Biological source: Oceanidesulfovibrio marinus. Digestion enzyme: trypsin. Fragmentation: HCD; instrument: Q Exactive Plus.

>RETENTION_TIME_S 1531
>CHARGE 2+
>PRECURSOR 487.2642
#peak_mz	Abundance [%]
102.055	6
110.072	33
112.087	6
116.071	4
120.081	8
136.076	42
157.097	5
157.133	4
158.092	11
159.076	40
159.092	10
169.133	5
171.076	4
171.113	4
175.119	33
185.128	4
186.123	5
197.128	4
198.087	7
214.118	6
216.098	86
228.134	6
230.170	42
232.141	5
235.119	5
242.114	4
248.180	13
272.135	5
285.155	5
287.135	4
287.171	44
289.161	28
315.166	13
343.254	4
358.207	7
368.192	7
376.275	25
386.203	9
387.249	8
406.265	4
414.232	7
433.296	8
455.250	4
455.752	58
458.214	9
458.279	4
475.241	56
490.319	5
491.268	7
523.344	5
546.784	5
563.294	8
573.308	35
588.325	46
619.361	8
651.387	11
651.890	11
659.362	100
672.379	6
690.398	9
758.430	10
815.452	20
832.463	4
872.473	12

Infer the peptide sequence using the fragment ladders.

For the precursor at m/z 487.2642 in charge state 2+, the neutral mass is 972.514 Da.

Starting from water plus a proton (19.018), the y series reads from the C-terminus:
y1 175.119: +156.101 = R
y2 232.141: +57.022 = G
y3 289.161: +57.020 = G
y4 475.241: +186.080 = W
y5 588.325: +113.084 = L/I
y6 659.362: +71.037 = A
y7 758.430: +99.068 = V
y8 815.452: +57.022 = G
y9 872.473: +57.021 = G
Remainder from the last y ion to MH+: 101.05 = T

Here is the b series, read from the N-terminus and starting from a proton (1.007):
b2 159.076: +158.069 = a gap that may be A + S, or G + T (this step gives no order)
b3 216.098: +57.022 = G
b4 315.166: +99.068 = V
b5 386.203: +71.037 = A

We match the spectrum to TGGVALWGGR, calculated mass 972.514 Da. Note that the steps do not separate L from I.

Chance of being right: 99%
Annotated peaks: 175.119 = y1+, 232.141 = y2+, 289.161 = y3+, 475.241 = y4+, 588.325 = y5+, 659.362 = y6+, 758.430 = y7+, 815.452 = y8+, 872.473 = y9+, 159.076 = b2+, 216.098 = b3+, 315.166 = b4+, 386.203 = b5+, 158.092 = y1-NH3+, 272.135 = y3-NH3+, 458.214 = y4-NH3+, 198.087 = b3-H2O+, 368.192 = b5-H2O+, 287.171 = a4+, 358.207 = a5+, 157.097 = int. GV, 157.133 = int. AL-CO, 171.113 = int. VA, 185.128 = int. AL, 214.118 = int. GGV, 228.134 = int. GVA, 285.155 = int. GGVA, 112.087 = imm R-NH3, 159.092 = imm W